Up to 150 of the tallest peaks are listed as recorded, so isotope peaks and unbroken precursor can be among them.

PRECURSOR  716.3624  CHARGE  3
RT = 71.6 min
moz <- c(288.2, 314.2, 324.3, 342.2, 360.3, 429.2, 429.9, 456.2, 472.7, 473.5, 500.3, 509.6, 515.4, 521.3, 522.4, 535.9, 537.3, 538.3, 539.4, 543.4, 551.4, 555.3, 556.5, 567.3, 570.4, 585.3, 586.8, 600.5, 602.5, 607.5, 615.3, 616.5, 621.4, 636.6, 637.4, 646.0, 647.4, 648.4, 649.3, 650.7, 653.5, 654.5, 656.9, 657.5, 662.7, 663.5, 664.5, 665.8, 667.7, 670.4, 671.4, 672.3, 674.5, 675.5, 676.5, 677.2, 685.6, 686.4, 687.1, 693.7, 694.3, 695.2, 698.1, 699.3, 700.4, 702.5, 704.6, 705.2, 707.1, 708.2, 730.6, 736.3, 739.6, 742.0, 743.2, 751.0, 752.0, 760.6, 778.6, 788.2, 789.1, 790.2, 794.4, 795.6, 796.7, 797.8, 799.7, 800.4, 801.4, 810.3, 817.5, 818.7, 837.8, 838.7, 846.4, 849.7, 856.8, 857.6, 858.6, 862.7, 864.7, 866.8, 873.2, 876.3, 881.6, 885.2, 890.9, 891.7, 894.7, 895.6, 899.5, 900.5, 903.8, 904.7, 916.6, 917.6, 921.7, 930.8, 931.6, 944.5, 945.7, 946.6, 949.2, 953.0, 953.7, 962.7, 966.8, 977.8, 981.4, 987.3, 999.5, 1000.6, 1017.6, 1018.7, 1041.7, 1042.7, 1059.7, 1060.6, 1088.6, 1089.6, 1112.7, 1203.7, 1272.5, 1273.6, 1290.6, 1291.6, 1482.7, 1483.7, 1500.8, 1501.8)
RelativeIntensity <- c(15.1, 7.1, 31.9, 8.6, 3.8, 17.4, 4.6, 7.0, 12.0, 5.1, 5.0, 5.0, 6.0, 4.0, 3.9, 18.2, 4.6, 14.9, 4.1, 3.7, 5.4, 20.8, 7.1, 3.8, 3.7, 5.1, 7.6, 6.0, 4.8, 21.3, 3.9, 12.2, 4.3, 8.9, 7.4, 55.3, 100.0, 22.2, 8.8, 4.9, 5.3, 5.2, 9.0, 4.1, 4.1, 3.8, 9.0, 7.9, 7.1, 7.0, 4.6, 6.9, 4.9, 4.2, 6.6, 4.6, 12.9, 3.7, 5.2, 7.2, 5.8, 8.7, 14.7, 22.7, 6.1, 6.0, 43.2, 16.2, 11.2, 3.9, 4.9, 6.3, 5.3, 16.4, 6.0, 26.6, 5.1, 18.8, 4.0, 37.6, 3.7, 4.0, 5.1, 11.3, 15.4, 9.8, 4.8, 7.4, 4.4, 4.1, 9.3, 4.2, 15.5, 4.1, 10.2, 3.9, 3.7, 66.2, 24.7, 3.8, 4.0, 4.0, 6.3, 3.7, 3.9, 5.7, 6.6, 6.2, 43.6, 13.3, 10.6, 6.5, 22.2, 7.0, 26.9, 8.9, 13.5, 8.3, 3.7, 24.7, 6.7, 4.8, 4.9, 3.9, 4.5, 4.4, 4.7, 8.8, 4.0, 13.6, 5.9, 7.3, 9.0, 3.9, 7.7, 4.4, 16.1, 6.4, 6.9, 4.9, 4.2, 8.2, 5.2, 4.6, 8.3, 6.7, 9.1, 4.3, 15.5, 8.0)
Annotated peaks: 288.2: y2 | 647.4: y5 | 760.6: y6 | 857.6: y7 | 944.5: y8 | 1059.7: y9 | 616.5: y11^2+ | 846.4: y15^2+ | 903.8: y16^2+ | 342.2: b4 | 456.2: b5 | 555.3: b6 | 670.4: b7 | 817.5: b8 | 916.6: b9 | 1017.6: b10 | 1088.6: b11 | 1203.7: b12 | 1290.6: b13 | 646.0: b13^2+ | 1500.8: b15 | 751.0: b15^2+ | 930.8: b18^2+ | 987.3: b19^2+ | 607.5: y11-H2O^2+ | 788.2: y14-H2O^2+ | 894.7: y16-H2O^2+ | 538.3: b6-NH3 | 899.5: b9-NH3 | 535.9: b11-H2O^2+ | 685.6: b14-H2O^2+ | 1482.7: b15-H2O | 742.0: b15-H2O^2+ | 921.7: b18-H2O^2+ | 324.3: y5^2+ or b4-H2O | 539.4: b6-NH3 M+1 | 648.4: y5 M+1 | 858.6: y7 M+1 | 900.5: b9-NH3 M+1 | 917.6: b9 M+1 | 1018.7: b10 M+1 | 1060.6: y9 M+1 | 1089.6: b11 M+1 | 1291.6: b13 M+1 | 1483.7: b15-H2O M+1 | 1501.8: b15 M+1
Candidate peptides:
1. AGNVNVDFVTADSPIPFDIR (prob. 0.99)
Formula: C96H147N25O31; Cleavages seen: 14 of 19; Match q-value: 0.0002; Precursor neutral mass: 2146.065 Da; Order not fixed by the main ion series: A1-V4, P16-D18

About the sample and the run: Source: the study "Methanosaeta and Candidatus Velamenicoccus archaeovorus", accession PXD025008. Sample details: run type: fraction series; organism: Methanosaeta and Candidatus Velamenicoccus archaeovorus (enrichment culture); material: cells; medium: methanogenic medium with limonene as carbon source; extract: 10 000 S pellet (10kS cells); fraction: gel slice 04. Proteins were subjected to digestion with trypsin. Measured on LTQ Orbitrap Velos (CID). MS2 resolution: low (0.5 m/z tolerance).